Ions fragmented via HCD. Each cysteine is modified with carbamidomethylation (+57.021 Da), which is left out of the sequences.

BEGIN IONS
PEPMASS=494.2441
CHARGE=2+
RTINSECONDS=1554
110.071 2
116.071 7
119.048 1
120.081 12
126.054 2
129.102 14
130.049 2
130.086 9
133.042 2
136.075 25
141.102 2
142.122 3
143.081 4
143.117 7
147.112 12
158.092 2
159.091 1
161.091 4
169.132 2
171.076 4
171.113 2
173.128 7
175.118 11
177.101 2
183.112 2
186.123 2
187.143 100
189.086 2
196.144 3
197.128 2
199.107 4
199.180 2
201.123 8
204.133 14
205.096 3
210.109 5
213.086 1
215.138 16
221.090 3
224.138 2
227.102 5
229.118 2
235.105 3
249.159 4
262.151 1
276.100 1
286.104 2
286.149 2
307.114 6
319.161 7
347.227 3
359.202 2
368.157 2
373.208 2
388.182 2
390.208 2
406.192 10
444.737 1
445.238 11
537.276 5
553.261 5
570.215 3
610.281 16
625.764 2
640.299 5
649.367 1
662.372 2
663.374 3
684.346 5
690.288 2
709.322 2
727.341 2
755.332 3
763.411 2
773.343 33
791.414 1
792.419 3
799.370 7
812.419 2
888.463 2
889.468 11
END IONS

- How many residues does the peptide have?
  Residues: 9.

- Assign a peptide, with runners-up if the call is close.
  TLYGFSDGK
How sure: 0.99

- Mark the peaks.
  147.11 [y1], 204.13 [y2], 319.16 [y3], 406.19 [y4], 553.26 [y5], 610.28 [y6], 773.34 [y7], 215.14 [b2], 129.10 [y1-H2O], 130.09 [y1-NH3], 186.12 [y2-H2O], 388.18 [y4-H2O], 755.33 [y7-H2O], 197.13 [b2-H2O], 187.14 [a2], 177.10 [int(GF-CO)], 205.10 [int(GF)], 221.09 [int(YG)], 235.11 [int(FS)], 368.16 [int(YGF)], 120.08 [F immonium], 136.08 [Y immonium]

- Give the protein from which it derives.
  Tenascin-X (TNXB, P22105), residues 1948 to 1956.

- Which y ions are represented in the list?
  y1, y2, y3, y4, y5, y6 and y7.

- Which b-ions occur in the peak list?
  b2.